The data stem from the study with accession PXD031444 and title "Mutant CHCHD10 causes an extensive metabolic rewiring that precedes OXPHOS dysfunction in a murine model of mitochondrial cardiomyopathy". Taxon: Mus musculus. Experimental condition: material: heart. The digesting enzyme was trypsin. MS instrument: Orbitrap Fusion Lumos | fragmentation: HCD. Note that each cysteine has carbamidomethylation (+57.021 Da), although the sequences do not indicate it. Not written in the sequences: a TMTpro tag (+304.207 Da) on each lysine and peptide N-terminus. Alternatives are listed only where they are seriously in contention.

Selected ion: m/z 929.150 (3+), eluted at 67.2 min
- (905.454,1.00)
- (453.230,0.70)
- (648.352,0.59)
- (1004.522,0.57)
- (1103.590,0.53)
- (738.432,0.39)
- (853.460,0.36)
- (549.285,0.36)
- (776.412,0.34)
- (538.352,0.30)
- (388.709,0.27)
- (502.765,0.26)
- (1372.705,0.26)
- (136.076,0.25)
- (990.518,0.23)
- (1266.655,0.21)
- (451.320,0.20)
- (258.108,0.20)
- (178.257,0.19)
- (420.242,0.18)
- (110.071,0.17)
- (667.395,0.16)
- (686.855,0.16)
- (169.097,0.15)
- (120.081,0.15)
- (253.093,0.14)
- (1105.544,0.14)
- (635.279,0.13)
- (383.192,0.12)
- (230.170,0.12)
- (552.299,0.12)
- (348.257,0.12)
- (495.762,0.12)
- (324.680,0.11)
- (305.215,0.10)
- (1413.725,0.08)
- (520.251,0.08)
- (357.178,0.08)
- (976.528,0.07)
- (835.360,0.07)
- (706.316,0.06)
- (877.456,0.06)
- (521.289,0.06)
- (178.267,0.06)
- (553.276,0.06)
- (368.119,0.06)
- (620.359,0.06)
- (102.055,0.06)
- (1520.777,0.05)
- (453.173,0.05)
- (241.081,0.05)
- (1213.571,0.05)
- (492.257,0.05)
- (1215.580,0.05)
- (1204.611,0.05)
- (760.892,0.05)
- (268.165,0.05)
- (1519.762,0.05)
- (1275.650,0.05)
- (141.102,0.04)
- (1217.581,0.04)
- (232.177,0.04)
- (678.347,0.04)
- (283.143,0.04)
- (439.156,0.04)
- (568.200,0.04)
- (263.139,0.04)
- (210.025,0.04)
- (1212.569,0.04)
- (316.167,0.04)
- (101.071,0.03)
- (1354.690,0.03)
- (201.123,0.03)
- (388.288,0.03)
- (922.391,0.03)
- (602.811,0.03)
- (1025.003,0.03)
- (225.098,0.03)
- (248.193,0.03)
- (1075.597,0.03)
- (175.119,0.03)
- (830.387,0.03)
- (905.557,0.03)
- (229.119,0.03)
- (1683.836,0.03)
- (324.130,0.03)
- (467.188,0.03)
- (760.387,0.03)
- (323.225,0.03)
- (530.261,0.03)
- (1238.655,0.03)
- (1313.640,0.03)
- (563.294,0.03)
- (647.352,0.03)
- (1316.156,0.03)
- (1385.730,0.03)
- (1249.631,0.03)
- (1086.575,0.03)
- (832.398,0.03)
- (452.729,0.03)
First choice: DEVQEVVYFPAVDHDAESK 99%
Chemical formula: C112[13C]14H191N25[15N]4O41; Bond coverage: 18 of 18; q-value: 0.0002; Measured neutral mass: 2784.428 Da
Ion assignments: 101.071 = Q immonium | 102.055 = E immonium | 110.071 = H immonium | 120.081 = F immonium | 136.076 = Y immonium | 141.102 = int(PA-CO) | 169.097 = int(PA) | 201.123 = int(EV-CO) | 225.098 = int(DH-CO) | 229.119 = int(EV) | 253.093 = int(DH) | 258.108 = int(QE) | 263.139 = int(VY) | 268.165 = int(PAV) | 305.215 = tag ion | 316.167 = int(FPA) | 324.130 = int(HDA) | 357.178 = int(EVQ) | 368.119 = int(DHD) | 383.192 = int(PAVD) | 420.242 = b1 | 439.156 = int(DHDA) | 451.320 = y1 | 453.173 = int(HDAE) | 467.188 = int(VDHD) | 495.762 = y6²⁺ | 520.251 = int(PAVDH) | 521.289 = a2 | 538.352 = y2 | 549.285 = b2 | 553.276 = y7²⁺ | 602.811 = y8²⁺ | 620.359 = a3 | 635.279 = int(PAVDHD) | 648.352 = b3 | 667.395 = y3 | 678.347 = y10-NH3²⁺ | 686.855 = y10²⁺ | 738.432 = y4 | 760.387 = y11²⁺ | 760.892 = y11²⁺ M+1 | 776.412 = b4 | 853.460 = y5 | 877.456 = a5 | 905.454 = b5 | 976.528 = a6 | 990.518 = y6 | 1004.522 = b6 | 1075.597 = a7 | 1103.590 = b7 | 1105.544 = y7 | 1204.611 = y8 | 1238.655 = a8 | 1249.631 = b8-NH3 | 1266.655 = b8 | 1275.650 = y9 | 1354.690 = y10-H2O | 1372.705 = y10 | 1385.730 = a9 | 1413.725 = b9 | 1519.762 = y11 | 1520.777 = y11 M+1